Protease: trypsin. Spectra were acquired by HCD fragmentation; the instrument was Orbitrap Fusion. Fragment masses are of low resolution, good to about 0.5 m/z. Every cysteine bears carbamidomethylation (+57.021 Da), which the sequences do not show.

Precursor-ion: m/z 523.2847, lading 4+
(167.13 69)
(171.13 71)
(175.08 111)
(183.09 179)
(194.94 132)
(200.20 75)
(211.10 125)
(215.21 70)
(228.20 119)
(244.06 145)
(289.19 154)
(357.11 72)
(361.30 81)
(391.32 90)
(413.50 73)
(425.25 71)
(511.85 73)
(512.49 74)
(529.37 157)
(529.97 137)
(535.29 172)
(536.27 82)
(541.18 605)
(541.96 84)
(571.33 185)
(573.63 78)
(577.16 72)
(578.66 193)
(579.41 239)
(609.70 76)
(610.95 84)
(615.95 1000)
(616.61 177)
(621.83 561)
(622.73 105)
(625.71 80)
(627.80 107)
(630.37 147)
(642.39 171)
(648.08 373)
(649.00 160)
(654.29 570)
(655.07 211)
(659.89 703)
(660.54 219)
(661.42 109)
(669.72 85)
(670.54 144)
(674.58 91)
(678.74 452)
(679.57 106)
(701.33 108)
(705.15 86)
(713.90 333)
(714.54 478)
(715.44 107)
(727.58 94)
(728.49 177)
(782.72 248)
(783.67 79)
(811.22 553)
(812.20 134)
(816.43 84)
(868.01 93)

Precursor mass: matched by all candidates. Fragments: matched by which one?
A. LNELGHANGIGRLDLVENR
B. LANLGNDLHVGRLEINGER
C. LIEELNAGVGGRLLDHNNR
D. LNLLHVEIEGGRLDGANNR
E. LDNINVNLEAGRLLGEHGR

Answer: A (LNELGHANGIGRLDLVENR). The counts of b and y ions that match are 16 for A, 8 for B, 12 for C, 7 for D and 9 for E.

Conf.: 99%
Fragment matches:
175.08  y1
289.19  y2
630.37  y5
678.74  y12(2+)
713.90  y13(2+)
782.72  y14(2+)
811.22  y15(2+)
541.18  y15(3+)
659.89  y18(3+)
228.20  b2
357.11  b3
425.25  b8(2+)
211.10  b2-NH3
529.97  b11-H2O(2+)
200.20  a2
621.83  y11(2+) or y17(3+)